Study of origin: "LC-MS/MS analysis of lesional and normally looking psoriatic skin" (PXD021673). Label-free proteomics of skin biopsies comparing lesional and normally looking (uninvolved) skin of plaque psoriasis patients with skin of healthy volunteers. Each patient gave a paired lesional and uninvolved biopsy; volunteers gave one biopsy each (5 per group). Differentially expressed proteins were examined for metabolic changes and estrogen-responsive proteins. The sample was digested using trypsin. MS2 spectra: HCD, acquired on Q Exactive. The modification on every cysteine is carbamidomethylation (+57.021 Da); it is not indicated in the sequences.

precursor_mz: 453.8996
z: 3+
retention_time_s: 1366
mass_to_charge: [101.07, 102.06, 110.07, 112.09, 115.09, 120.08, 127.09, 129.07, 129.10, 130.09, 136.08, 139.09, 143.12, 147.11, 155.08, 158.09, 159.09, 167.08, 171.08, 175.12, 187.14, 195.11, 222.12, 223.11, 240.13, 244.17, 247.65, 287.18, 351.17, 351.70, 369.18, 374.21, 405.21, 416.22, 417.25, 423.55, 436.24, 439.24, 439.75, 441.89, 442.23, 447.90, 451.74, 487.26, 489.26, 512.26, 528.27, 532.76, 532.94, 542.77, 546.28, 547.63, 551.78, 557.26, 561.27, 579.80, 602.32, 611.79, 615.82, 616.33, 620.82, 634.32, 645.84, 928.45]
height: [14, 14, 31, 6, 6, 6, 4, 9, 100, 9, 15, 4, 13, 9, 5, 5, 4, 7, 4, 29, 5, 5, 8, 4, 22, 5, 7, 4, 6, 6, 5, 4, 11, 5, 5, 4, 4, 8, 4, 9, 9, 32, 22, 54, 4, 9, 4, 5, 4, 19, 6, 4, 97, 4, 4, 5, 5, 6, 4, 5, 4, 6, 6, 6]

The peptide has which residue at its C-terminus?
R (arginine).

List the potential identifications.
EKEAAERELER
Confidence: confident

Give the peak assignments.
| m/z | ion |
|---|---|
| 175.12 | y1 |
| 417.25 | y3 |
| 546.28 | y4 |
| 351.70 | y5 2+ |
| 416.22 | y6 2+ |
| 451.74 | y7 2+ |
| 487.26 | y8 2+ |
| 551.78 | y9 2+ |
| 615.82 | y10 2+ |
| 158.09 | y1-NH3 |
| 528.27 | y4-H2O |
| 542.77 | y9-H2O 2+ |
| 240.13 | b2-H2O |
| 369.18 | b3-H2O |
| 102.06 | a1 |
| 447.90 | parent-H2O 3+ |
| 112.09 | imm R-NH3 |

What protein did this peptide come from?
Isoform 3 of Dystonin (DST, Q03001-3), residues 1206 to 1216.

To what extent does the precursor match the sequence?
The m/z calculates to 453.9003, so the error is -1.5 ppm.